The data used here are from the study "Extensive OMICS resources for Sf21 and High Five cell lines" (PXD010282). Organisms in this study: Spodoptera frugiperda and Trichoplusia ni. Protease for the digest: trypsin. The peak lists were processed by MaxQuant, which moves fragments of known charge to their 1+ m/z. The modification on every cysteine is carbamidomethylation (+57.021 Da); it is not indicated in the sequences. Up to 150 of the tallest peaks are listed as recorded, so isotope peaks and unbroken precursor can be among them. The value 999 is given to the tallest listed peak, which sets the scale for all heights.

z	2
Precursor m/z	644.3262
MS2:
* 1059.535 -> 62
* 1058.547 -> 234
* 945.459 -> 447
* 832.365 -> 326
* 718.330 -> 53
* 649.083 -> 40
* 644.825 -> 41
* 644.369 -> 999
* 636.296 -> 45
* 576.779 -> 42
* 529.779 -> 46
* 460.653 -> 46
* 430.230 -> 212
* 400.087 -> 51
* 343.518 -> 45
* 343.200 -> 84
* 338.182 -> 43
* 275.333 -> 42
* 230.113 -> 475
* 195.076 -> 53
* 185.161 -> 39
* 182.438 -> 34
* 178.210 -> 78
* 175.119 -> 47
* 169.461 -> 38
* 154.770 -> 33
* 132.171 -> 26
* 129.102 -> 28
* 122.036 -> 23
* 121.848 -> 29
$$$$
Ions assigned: 175.119 -> y1 | 230.113 -> b2 | 338.182 -> y2 | 343.200 -> b3 | 529.779 -> y8++ | 718.330 -> y5 | 832.365 -> y6 | 945.459 -> y7 | 1058.547 -> y8
Proposed peptides: {"TQIINHNEYR": "very high"}
Formula: C55H86N18O18 | Share of listed intensity explained: 47% | Backbone bonds with an ion: 6 of 9 | Protein: WD repeat-containing protein 75 (LOC113498556, A0A7E5W192) | Species: Trichoplusia ni | Residues whose order the peaks leave open: T1-Q2, H6-E8